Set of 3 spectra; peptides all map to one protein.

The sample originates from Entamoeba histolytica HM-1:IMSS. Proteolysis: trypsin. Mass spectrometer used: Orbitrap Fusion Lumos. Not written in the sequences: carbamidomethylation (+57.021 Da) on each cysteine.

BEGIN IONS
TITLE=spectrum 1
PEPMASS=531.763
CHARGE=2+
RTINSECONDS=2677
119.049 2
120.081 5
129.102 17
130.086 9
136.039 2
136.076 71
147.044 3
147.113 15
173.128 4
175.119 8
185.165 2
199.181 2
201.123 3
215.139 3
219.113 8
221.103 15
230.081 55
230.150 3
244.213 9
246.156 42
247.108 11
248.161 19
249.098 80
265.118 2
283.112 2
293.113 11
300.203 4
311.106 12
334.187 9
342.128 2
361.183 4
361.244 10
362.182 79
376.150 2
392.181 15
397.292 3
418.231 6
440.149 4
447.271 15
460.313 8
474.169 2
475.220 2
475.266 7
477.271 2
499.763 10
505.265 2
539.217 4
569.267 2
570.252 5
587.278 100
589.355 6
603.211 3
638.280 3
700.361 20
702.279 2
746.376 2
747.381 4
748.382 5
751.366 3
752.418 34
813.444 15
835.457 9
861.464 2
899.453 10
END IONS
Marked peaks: 136.08 [immonium Y] | 752.42 [y6+] | 248.16 [y2+] | 129.10 [y1-H2O+] | 147.11 [y1+] | 392.18 [internal YEV] | 311.11 [b2+] | 247.11 [b2-CH4SO+] | 361.24 [y3+] | 899.45 [y7+] | 499.76 [precursor-CH4SO++] | 835.46 [y7-CH4SO+] | 130.09 [y1-NH3+] | 460.31 [y4+] | 589.36 [y5+] | 539.22 [b4-CH4SO+] | 440.15 [internal M(+15.99)YE] | 230.15 [y2-H2O+] | 751.37 [b6-CH4SO+] | 638.28 [b5-CH4SO+] | 603.21 [b4+] | 505.27 [internal YEVI] | 702.28 [b5+] | 283.11 [a2+] | 474.17 [b3+]
Peptide candidates:
1. YM(+15.99)YEVITK	99%

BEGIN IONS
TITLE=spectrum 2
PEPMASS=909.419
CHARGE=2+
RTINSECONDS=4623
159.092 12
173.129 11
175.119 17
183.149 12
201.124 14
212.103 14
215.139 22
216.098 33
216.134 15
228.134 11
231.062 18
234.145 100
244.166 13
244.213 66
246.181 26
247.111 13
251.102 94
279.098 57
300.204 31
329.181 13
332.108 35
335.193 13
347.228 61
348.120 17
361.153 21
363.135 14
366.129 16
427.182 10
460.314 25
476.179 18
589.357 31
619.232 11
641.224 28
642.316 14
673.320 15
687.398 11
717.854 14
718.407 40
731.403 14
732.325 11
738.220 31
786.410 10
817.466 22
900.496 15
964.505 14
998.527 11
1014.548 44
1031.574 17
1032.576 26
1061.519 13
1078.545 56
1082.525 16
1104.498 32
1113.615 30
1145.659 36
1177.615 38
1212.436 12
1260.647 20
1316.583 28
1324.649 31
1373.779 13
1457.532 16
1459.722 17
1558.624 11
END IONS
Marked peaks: 234.15 [y2+] | 251.10 [a2+] | 347.23 [y3+] | 279.10 [b2+] | 1078.55 [y9+] | 1014.55 [y9-CH4SO+] | 1177.62 [y10+] | 216.10 [internal SQ] | 1324.65 [y11+] | 589.36 [y5+] | 1113.62 [y10-CH4SO+] | 641.22 [b5+] | 460.31 [y4+] | 817.47 [y7+] | 361.15 [internal M(+15.99)VN] | 1260.65 [y11-CH4SO+] | 476.18 [b4-H2O+] | 348.12 [b3-H2O+] | 366.13 [b3+] | 216.13 [y2-H2O+] | 201.12 [internal LS] | 964.51 [y8+] | 717.85 [y12-H2O++] | 363.14 [internal SQM(+15.99)] | 1061.52 [y9-NH3+] | 247.11 [internal M(+15.99)V] | 173.13 [internal LS-CO]
Peptide candidates:
1. DYSQM(+15.99)VNM(+15.99)VEEILSK	99%

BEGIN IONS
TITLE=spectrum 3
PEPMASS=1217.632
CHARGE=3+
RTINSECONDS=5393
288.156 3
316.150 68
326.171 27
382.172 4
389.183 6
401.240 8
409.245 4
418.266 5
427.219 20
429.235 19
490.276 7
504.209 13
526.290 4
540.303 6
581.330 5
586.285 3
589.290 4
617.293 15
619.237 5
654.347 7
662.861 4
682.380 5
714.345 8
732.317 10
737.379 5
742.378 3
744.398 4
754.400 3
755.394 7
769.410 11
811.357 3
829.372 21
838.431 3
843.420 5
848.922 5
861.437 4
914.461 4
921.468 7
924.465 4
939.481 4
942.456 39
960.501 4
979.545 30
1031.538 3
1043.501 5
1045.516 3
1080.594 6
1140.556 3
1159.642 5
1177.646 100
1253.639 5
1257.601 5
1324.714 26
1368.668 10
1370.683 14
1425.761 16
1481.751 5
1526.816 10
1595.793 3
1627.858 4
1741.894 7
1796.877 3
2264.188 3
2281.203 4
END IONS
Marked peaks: 1177.65 [y11+] | 316.15 [b3+] | 979.55 [y9+] | 326.17 [internal PID] | 1324.71 [y12+] | 427.22 [internal DIPT] | 429.24 [b4+] | 1425.76 [y13+] | 617.29 [internal PYQDI] | 1370.68 [b12+] | 504.21 [internal DPYQ] | 769.41 [y7+] | 1526.82 [y14+] | 401.24 [y4-NH3+] | 714.35 [internal PIDPYQ] | 755.39 [y14-NH3++] | 490.28 [y9++] | 654.35 [y12-NH3++] | 1741.89 [y16+] | 540.30 [internal PTIDI] | 1080.59 [y10+] | 389.18 [internal PYQ] | 1257.60 [b11+] | 682.38 [y6+] | 1159.64 [y11-H2O+] | 418.27 [y4+] | 581.33 [y5+] | 409.25 [internal PTPL] | 526.29 [b5+] | 662.86 [y12++] | 1627.86 [y15+] | 2281.20 [y21+] | 586.29 [internal PIDPY] | 288.16 [a3+] | 754.40 [b7+] | 2264.19 [y21-NH3+]
Peptide candidates:
1. SDLIPIDPYQDIPTIDINTTTFPTPLSTYTVAK	99%

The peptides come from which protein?
Ral GTPase-activating protein subunit alpha/beta N-terminal domain-containing protein (EHI_140360, C4M484).

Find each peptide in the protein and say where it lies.
YMYEVITK (423-430), DYSQMVNMVEEILSK (470-484), SDLIPIDPYQDIPTIDINTTTFPTPLSTYTVAK (784-816).

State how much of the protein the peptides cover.
5% of the protein: 56 of 1092 residues.